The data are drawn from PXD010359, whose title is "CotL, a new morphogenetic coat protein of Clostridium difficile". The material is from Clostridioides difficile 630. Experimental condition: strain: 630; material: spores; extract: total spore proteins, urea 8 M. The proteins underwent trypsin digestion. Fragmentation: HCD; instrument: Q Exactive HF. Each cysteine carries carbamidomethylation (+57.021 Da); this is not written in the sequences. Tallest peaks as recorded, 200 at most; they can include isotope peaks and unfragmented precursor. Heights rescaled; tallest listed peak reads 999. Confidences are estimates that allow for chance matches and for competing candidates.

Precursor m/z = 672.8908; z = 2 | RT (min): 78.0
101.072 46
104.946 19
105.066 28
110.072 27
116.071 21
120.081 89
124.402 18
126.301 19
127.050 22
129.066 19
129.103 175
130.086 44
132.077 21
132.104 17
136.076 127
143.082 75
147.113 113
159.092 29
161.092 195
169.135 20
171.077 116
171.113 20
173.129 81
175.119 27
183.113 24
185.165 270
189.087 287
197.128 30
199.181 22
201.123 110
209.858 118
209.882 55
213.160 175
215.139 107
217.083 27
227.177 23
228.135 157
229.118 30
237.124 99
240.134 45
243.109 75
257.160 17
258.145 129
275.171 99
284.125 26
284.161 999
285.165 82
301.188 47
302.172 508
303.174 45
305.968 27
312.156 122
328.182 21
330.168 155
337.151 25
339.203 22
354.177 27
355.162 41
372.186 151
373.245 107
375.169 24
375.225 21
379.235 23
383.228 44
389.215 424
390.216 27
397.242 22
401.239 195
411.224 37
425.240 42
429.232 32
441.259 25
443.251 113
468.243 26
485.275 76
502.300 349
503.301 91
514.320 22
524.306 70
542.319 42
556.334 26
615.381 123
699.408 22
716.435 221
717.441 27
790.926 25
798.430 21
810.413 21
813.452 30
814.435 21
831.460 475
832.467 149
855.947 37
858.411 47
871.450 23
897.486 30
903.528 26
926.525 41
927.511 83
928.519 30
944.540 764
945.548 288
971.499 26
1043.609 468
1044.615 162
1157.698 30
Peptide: TSIVIDTILNQK [very strong, 99%]
Calculated mass: 1343.7660 Da
Backbone bonds with an ion: 10 of 11
From protein: ATP synthase subunit alpha (atpA, Q180W8)
Species: Clostridioides difficile
Observed mass: 1343.767 Da
Explained peaks:
  147.11 y1
  275.17 y2
  389.22 y3
  502.30 y4
  615.38 y5
  716.44 y6
  831.46 y7
  944.54 y8
  1043.61 y9
  189.09 b2
  302.17 b3
  401.24 b4
  514.32 b5
  129.10 y1-H2O
  130.09 y1-NH3
  257.16 y2-H2O
  258.15 y2-NH3
  372.19 y3-NH3
  485.28 y4-NH3
  699.41 y6-NH3
  813.45 y7-H2O
  814.44 y7-NH3
  926.53 y8-H2O
  927.51 y8-NH3
  171.08 b2-H2O
  284.16 b3-H2O
  383.23 b4-H2O
  161.09 a2
  373.25 a4
  173.13 internal SI-CO
  183.11 internal SI-H2O
  185.17 internal IV-CO
  197.13 internal TI-H2O
  199.18 internal IL-CO
  201.12 internal SI
  213.16 internal IV
  215.14 internal TI
  217.08 internal DT
  227.18 internal IL
  228.14 internal LN
  229.12 internal ID
  243.11 internal NQ
  312.16 internal IDT-H2O
  330.17 internal IDT
  429.23 internal VIDT
  443.25 internal IDTI
  101.07 Q immonium
  285.17 b3-H2O+i
  303.17 b3+i
  390.22 y3+i
  503.30 y4+i
  717.44 y6+i
  832.47 y7+i
  928.52 y8-NH3+i
  945.55 y8+i
  1044.62 y9+i